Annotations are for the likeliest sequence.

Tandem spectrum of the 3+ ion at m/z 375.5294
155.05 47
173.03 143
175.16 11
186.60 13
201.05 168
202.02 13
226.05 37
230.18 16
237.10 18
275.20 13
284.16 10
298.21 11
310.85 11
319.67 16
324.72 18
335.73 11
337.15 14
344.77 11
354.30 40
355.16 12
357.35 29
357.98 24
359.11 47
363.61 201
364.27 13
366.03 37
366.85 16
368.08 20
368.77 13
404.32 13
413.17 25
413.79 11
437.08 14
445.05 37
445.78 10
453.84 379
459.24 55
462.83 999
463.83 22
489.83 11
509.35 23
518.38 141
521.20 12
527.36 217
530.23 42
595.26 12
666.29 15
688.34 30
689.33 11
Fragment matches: y_4 (459.24), y_5 (530.23), y_7 (688.34), y_8 2+ (413.17), y_9 2+ (462.83), y_10 2+ (527.36), b_2 (201.05), y_3-H2O (354.30), y_9-H2O 2+ (453.84), y_10-H2O 2+ (518.38), a_2 (173.03), y_3-H2O isotope (355.16), y_7 isotope (689.33)
Ranked matches:
- AEVHGTASPQK, probability 99%
Modifications: none
Calculated monoisotopic mass: 1123.5622 Da
Precursor mass error: +3.7 ppm
Intensity explained: 73%
Backbone bonds with an ion: 6 of 10
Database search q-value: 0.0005
Order not fixed by the main ion series: G5-T6, S8-K11

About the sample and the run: Sampled organism(s): Mycobacterium tuberculosis variant bovis BCG. Sample conditions: strain: BCG; material: membrane vesicles; extract: SDS-PAGE in-gel tryptic digest. Cleaved with trypsin. What were the spectra measured on? LTQ Orbitrap Velos Pro. Fragment m/z values are accurate only to about 0.5.